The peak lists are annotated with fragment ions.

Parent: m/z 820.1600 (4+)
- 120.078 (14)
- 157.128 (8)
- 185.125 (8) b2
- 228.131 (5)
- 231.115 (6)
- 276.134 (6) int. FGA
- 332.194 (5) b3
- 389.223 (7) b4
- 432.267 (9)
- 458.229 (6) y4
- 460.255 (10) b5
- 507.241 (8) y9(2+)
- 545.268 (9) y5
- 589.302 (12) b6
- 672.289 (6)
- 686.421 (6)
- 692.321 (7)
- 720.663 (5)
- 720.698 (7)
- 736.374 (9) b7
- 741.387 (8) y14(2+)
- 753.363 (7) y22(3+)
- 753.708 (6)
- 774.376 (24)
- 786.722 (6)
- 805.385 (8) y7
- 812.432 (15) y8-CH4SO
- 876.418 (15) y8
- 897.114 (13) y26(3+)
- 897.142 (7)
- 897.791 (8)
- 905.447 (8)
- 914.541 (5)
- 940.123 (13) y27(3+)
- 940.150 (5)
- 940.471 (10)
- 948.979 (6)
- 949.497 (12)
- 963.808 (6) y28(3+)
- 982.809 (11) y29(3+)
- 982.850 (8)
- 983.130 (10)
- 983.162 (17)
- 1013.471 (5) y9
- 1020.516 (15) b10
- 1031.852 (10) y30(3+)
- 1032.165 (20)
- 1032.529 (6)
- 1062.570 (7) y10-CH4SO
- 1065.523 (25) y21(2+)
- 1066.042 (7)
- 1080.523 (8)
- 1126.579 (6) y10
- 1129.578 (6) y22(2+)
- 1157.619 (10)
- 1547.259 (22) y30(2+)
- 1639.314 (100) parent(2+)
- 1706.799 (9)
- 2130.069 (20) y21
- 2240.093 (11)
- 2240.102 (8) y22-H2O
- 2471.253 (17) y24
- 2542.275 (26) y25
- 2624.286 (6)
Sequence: ALFGAEFANVQPHSGAQANAAVLHALM(ox)SPGER [0.99]
Modifications: oxidation on M27 | Error: +0.3 ppm | Precursor neutral mass: 3276.611 Da | Residues whose order the peaks leave open: A1-L2, N9-V10, P12-A18, N19-V22, L26-M27, P29-R32

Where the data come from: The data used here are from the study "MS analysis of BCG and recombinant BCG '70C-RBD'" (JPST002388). The enzyme used for digestion was trypsin. The mass spectrometer used for acquisition was TripleTOF 5600.